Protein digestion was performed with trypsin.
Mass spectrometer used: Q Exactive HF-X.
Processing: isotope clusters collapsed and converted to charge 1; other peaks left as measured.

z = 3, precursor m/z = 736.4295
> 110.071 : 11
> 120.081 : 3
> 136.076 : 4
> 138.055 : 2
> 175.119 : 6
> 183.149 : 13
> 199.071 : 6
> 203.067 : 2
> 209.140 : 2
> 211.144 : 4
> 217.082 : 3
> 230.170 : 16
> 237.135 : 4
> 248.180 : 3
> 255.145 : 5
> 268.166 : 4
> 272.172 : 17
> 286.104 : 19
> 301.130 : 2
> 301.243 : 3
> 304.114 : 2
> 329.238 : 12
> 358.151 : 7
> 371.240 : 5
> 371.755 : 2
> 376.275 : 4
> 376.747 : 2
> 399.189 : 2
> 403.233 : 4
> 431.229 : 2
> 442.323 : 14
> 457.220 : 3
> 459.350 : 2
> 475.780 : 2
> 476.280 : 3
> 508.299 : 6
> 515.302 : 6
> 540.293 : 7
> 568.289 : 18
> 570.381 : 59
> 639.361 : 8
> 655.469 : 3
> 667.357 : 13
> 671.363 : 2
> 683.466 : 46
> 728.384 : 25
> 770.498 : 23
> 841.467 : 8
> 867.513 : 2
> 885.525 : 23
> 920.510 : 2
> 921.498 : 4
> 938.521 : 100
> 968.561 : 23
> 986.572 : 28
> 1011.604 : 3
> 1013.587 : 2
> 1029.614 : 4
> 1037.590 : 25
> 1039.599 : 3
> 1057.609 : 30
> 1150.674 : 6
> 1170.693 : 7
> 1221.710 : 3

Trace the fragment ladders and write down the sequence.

Since the precursor at m/z 736.4295 has charge 3+, its neutral mass is 2206.267 Da.

y ladder (C-terminus first), start = water + proton (19.018):
y1 175.119: +156.101 = R
y2 272.172: +97.053 = P
y3 371.240: +99.068 = V
y4 508.299: +137.059 = H
y5 671.363: +163.064 = Y
y6 728.384: +57.021 = G
y7 841.467: +113.083 = L/I
y8 938.521: +97.054 = P
y9 1037.590: +99.069 = V
y10 1150.674: +113.084 = L/I
y11 1221.710: +71.036 = A
Gap between the last y ion and the whole peptide (MH+): 985.56 = residues not identified by this step

Beginning at a proton (1.007), read the b ions from the N-terminus:
b1 329.238: +328.231 = V with the terminal +229.16
b2 442.323: +113.085 = L/I
b3 570.381: +128.058 = Q
b4 683.466: +113.085 = L/I
b5 770.498: +87.032 = S
b6 885.525: +115.027 = D
b7 986.572: +101.047 = T
b8 1057.609: +71.037 = A
b9 1170.693: +113.084 = L/I

So the match is (tmt)-VLQLSDTAIVPIGYHVPR, and its mass works out to 2206.268 Da. Note that the steps do not separate L from I.

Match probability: 99%
Peak identities: 175.119: y1; 272.172: y2; 371.240: y3; 508.299: y4; 671.363: y5; 728.384: y6; 841.467: y7; 938.521: y8; 1037.590: y9; 1150.674: y10; 1221.710: y11; 329.238: b1; 442.323: b2; 570.381: b3; 683.466: b4; 770.498: b5; 885.525: b6; 986.572: b7; 1057.609: b8; 1170.693: b9; 968.561: b16++; 255.145: y2-NH3; 921.498: y8-NH3; 867.513: b6-H2O; 1039.599: b8-H2O; 301.243: a1; 655.469: a4; 1029.614: a8; 183.149: int. PI-CO; 199.071: int. DT-H2O; 203.067: int. SD; 209.140: int. HV-CO; 211.144: int. PI; 217.082: int. DT; 237.135: int. HV; 268.166: int. PIG; 286.104: int. SDT-H2O; 301.130: int. YH; 304.114: int. SDT; 358.151: int. GYH; 431.229: int. PIGY; 457.220: int. GYHV; 568.289: int. PIGYH; 667.357: int. PIGYHV; 110.071: immonium H; 136.076: immonium Y; 230.170: tag ion